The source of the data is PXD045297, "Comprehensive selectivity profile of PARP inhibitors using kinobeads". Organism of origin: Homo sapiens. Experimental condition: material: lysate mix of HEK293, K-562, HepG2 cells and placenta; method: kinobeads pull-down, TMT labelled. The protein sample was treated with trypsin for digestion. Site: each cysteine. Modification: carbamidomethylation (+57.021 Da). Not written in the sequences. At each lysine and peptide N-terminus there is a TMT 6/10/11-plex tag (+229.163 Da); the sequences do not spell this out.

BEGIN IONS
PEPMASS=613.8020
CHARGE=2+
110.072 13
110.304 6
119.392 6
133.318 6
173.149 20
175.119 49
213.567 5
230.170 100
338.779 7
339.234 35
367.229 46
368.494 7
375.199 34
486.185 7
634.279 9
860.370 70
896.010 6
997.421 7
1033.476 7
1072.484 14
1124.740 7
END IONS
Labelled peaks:
175.119 y1+ +R
375.199 y3+ +AE
634.279 y6+ +GSD
860.370 y8+ +PE
367.229 b1+ +H
339.234 a1+
486.185 int(PEGSD)
110.072 H immonium
230.170 intact tag
Peptide: HPEGSDAER
Assignment confidence: 98%
Mods: only the fixed ones | Elemental formula: C47[13C]4H80N15[15N]O19 | Theoretical neutral mass: 1225.5890 Da | Explained intensity: 79% | Bonds covered: 4 of 8 | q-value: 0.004 | Protein match: Protein-glutamine gamma-glutamyltransferase K (TGM1, P22735) | Residues: 546-554 | Organism: Homo sapiens | Measured neutral mass: 1225.589 Da